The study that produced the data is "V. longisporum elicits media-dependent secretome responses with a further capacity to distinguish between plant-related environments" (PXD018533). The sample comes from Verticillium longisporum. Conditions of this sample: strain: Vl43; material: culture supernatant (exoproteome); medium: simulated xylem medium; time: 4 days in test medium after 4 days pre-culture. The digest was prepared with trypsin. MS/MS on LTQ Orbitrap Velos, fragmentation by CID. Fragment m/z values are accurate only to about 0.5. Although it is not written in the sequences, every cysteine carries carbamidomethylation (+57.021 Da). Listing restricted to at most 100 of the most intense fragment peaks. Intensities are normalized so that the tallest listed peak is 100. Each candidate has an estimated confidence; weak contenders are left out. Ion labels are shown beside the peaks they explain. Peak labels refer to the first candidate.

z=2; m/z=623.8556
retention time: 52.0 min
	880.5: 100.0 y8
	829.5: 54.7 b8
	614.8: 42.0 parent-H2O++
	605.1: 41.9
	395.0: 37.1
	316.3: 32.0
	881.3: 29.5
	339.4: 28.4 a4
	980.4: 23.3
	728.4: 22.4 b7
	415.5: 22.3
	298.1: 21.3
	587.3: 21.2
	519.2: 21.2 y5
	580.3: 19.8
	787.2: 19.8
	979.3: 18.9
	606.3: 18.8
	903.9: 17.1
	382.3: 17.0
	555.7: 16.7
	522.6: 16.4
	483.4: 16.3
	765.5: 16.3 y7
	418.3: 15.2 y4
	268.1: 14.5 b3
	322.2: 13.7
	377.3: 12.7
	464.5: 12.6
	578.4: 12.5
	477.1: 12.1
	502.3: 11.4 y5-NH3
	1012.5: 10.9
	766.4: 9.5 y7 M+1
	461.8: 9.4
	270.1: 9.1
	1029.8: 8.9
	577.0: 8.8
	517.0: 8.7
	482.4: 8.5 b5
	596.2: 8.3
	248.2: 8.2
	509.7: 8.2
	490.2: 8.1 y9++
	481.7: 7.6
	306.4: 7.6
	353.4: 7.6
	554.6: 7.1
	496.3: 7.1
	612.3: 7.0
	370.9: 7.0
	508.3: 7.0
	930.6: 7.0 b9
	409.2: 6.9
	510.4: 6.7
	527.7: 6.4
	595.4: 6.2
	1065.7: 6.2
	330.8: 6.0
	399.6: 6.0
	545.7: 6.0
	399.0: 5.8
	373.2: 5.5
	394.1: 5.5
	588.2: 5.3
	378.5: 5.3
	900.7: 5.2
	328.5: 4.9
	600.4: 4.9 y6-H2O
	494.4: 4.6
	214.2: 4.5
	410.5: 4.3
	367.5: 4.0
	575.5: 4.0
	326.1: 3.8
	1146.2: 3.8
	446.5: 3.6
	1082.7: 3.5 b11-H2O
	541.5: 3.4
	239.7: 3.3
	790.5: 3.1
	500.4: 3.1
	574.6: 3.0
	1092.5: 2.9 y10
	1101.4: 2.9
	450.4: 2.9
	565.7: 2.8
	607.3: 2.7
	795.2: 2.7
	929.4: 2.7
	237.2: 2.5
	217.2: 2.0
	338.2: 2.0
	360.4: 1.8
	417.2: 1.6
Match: GPLVDFVTTVAK, firm
Chemical formula: C58H95N13O17
Calculated monoisotopic mass: 1245.6969 Da